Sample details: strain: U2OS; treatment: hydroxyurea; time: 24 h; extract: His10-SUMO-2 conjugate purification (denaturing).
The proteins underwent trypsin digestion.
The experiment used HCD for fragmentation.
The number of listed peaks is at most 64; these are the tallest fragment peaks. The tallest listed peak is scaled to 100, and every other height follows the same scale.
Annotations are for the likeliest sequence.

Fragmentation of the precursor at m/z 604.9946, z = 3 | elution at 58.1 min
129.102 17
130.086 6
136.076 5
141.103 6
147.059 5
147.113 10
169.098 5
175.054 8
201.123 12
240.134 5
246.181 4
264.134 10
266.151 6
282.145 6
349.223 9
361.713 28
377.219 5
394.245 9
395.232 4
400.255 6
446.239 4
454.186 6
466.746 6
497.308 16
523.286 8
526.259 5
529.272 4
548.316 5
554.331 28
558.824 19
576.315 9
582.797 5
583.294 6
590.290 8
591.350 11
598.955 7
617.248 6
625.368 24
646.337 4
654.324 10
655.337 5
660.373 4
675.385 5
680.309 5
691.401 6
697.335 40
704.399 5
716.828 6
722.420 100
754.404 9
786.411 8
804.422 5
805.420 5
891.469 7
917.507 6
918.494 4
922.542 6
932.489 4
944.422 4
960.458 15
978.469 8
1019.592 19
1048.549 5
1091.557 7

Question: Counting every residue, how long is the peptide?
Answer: 18 amino acid residues.

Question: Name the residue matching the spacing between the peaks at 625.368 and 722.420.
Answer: The gap equals 97.052 and corresponds to proline (P), which has a residue mass of 97.053.

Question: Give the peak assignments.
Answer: 722.420 [y8+] | 697.335 [b6+] | 361.713 [y8++] | 554.331 [y6+] | 625.368 [y7+] | 1019.592 [y11+] | 558.824 [y12++] | 129.102 [y1-H2O+] | 497.308 [y5+] | 960.458 [b9-H2O+] | 201.123 [int. SL] | 147.113 [y1+] | 264.134 [int. PPS-H2O] | 394.245 [int. KPPA] | 523.286 [int. PSLPAG] | 175.054 [b1+] | 978.469 [b9+] | 1091.557 [b10+] | 922.542 [y10+] | 691.401 [y15++] | 130.086 [y1-NH3+] | 282.145 [int. PPS] | 400.255 [y4+] | 141.103 [int. PA-CO] | 266.151 [int. PPA] | 147.059 [a1+] | 680.309 [b6-NH3+] | 169.098 [int. PA] | 395.232 [int. PPSL] | 246.181 [y2+]

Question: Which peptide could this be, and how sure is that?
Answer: [Carbamyl]-MEKPPAPPSLPAGPPGVK (99%)